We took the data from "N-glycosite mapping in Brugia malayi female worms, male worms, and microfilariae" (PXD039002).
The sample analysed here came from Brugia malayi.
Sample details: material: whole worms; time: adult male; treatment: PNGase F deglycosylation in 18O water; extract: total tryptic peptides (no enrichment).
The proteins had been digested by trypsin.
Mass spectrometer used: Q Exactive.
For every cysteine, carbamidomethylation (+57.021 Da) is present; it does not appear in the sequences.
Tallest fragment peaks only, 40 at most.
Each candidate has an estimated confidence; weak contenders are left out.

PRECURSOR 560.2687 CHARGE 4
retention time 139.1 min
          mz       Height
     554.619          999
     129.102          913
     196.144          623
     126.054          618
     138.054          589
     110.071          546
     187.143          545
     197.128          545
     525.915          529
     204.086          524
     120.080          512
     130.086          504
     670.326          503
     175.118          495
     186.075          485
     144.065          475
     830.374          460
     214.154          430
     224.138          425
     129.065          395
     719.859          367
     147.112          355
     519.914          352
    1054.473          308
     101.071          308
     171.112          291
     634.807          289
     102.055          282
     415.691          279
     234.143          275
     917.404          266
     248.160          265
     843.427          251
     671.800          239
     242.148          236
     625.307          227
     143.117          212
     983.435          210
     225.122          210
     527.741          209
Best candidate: unknown
Neutral mass: 2237.046 Da